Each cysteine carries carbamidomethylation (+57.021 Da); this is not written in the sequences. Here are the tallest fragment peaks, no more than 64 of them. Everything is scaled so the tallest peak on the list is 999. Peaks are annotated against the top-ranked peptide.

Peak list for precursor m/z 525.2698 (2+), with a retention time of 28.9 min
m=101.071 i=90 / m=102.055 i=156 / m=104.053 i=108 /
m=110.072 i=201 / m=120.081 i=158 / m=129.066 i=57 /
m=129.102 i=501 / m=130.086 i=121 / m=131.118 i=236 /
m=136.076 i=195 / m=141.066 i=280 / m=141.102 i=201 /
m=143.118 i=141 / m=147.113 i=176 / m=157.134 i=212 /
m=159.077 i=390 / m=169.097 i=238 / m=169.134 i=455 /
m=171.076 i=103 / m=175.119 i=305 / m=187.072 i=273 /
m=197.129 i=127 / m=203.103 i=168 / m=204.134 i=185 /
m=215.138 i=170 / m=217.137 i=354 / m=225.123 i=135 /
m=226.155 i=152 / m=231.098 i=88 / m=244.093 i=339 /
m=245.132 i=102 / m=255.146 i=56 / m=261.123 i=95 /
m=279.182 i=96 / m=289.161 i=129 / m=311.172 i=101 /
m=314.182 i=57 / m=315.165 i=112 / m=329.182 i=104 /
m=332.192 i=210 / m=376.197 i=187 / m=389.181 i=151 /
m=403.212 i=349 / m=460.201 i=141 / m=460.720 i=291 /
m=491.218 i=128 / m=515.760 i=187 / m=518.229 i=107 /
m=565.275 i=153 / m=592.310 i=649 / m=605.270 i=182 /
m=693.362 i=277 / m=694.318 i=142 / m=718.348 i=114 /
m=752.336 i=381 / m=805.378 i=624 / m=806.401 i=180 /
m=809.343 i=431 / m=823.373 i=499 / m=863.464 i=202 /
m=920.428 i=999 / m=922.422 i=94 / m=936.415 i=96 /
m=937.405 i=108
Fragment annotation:
  147.113 y_1
  204.134 y_2
  332.192 y_3
  592.310 y_5
  693.362 y_6
  863.464 y_8
  187.072 b_2
  244.093 b_3
  718.348 b_7
  129.102 y_1-H2O
  130.086 y_1-NH3
  314.182 y_3-H2O
  315.165 y_3-NH3
  159.077 a_2
  389.181 internal PYQ
  101.071 immonium Q
  102.055 immonium E
  136.076 immonium Y
Peptide: GEGLTPYQGK
Probability: 0.90
Precursor mass error: +5.8 ppm
Explained intensity: 30%
Cleavages seen: 7 of 9
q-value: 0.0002
Organism: Homo sapiens

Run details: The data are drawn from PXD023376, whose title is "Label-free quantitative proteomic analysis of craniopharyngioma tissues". Organism of origin: Homo sapiens. Sample conditions: material: tumor tissue; clinical group: adamantinomatous craniopharyngioma. Enzyme: trypsin. Acquired on Q Exactive Plus with HCD.